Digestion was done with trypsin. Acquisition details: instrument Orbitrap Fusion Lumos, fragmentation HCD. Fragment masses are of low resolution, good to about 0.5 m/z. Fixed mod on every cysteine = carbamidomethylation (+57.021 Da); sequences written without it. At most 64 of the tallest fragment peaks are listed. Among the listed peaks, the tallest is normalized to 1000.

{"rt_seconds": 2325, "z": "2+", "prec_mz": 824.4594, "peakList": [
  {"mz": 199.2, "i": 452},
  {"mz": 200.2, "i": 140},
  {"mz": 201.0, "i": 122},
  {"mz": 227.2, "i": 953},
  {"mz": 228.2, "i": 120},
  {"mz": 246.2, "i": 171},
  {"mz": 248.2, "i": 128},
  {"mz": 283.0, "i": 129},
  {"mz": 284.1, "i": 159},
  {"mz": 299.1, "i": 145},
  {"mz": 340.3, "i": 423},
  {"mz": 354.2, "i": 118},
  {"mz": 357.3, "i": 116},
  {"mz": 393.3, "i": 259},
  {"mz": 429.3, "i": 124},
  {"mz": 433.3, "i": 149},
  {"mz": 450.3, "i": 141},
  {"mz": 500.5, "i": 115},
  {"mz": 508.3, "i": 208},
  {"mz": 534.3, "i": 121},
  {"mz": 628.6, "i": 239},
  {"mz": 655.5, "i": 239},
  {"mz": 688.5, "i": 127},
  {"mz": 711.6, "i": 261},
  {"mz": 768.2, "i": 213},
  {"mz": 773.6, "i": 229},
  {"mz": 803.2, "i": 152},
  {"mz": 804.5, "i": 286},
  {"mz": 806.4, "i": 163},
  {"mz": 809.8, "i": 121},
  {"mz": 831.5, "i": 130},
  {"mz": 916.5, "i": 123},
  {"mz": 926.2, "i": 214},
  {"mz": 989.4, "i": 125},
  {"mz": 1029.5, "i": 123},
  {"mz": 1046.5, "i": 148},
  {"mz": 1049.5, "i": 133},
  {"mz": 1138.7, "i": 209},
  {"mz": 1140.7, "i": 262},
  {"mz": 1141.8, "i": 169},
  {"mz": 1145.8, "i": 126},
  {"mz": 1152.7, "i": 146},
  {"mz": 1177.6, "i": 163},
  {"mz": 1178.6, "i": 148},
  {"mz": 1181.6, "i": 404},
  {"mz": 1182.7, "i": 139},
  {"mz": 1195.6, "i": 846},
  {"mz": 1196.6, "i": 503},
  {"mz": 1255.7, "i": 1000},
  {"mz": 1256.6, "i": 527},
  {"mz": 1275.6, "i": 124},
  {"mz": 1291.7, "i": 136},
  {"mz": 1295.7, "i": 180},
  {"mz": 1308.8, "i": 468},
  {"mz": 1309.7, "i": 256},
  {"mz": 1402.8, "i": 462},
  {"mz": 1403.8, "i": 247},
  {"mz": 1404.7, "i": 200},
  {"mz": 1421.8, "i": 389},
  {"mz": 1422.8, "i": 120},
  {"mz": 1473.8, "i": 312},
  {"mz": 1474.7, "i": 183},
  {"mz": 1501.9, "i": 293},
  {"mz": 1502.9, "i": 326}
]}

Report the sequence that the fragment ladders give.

The precursor sits at m/z 824.4594 with charge 2+, so the neutral mass is 1646.904 Da.

y ladder (C-terminus first), start = water + proton (19.018):
y2 246.2: +227.2 = a gap that fits A + R, or K/Q + V, or L/I + N (order open)
y3 393.3: +147.1 = F
y4 508.3: +115.0 = D
y ion 1138.7: +630.4 = a gap of unknown composition
y ion 1195.6: +56.9 = G
y ion 1308.8: +113.2 = L/I
y ion 1421.8: +113.0 = L/I
Final y -> MH+: 226.1 = a gap that fits E + P, or L/I + L/I (order open)

b series, N-terminal residue first, counted from a proton (1.007):
b2 227.2: +226.2 = a gap that fits E + P, or L/I + L/I (order open)
b3 340.3: +113.1 = L/I
b ion 1140.7: +800.4 = a gap of unknown composition
b ion 1255.7: +115.0 = D
b ion 1402.8: +147.1 = F
b ion 1501.9: +99.1 = V
From the end of the b ladder to the whole peptide (MH+, less water): 128.0 = K/Q

Together the steps give <gap 226.2>LLG<gap 630.4>DFV(K/Q), with each open stretch written as its mass. L = Leu or Ile.

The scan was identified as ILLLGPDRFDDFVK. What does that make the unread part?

The gap of 226.2 is IL, calculated 226.168.
The gap of 630.4 is PDRFD, calculated 630.276.
Whole peptide: calculated 1646.903 Da, measured 1646.904.

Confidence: 99%
Fragment matches: 199.2 a2, 227.2 b2, 246.2 y2, 340.3 b3, 393.3 y3, 508.3 y4, 628.6 b11(2+), 711.6 y12(2+), 768.2 y13(2+), 1138.7 y9, 1140.7 b10, 1141.8 b10 M+1, 1177.6 y10-18, 1195.6 y10, 1196.6 y10 M+1, 1255.7 b11, 1256.6 b11 M+1, 1291.7 y11-17, 1308.8 y11, 1309.7 y11 M+1, 1402.8 b12, 1421.8 y12, 1422.8 y12 M+1, 1501.9 b13, 1502.9 b13 M+1